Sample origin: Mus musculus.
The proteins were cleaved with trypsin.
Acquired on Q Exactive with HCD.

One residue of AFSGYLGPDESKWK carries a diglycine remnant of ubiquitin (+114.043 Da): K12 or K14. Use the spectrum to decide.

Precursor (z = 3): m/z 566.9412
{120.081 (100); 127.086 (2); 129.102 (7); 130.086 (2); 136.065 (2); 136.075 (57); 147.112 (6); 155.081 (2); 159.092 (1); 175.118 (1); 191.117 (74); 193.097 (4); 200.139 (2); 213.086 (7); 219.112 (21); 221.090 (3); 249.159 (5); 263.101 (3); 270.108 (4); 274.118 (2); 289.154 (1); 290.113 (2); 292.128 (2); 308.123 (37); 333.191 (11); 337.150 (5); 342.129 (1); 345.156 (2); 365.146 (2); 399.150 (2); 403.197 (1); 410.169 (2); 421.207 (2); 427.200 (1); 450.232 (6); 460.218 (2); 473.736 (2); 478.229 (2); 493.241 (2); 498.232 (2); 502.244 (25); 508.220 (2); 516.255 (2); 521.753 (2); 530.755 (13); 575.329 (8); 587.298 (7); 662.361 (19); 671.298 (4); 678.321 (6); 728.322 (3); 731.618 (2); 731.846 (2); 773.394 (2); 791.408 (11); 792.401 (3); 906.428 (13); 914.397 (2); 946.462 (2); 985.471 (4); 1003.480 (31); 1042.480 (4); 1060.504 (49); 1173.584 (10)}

Assigned site K12: AFSGYLGPDESK(gg)WK. K12 fits y1 at 147.112 and y2 at 333.191; the alternative, K14, fails to.

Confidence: firm, 99%
What each peak is: {"120.081": "immonium F", "127.086": "internal GP-CO", "129.102": "y1-H2O", "130.086": "y1-NH3", "136.075": "immonium Y", "147.112": "y1", "155.081": "internal GP", "159.092": "immonium W", "191.117": "a2", "193.097": "internal GY-CO", "213.086": "internal PD", "219.112": "b2", "221.090": "internal GY", "270.108": "internal GPD", "274.118": "internal FSG-H2O", "290.113": "internal SGY-H2O", "292.128": "internal FSG", "308.123": "internal SGY", "333.191": "y2", "342.129": "internal PDE", "345.156": "b4-H2O", "399.150": "internal GPDE", "421.207": "internal SGYL", "493.241": "y7-H2O²⁺", "502.244": "y7²⁺", "508.220": "b5-H2O", "516.255": "internal SK(gg)W", "521.753": "y8-H2O²⁺", "530.755": "y8²⁺", "575.329": "y3", "587.298": "y9²⁺", "662.361": "y4", "671.298": "internal PDESK(gg)", "678.321": "b7-H2O", "731.846": "y12-H2O²⁺", "773.394": "y5-H2O", "791.408": "y5", "906.428": "y6", "985.471": "y7-H2O", "1003.480": "y7", "1060.504": "y8", "1173.584": "y9"}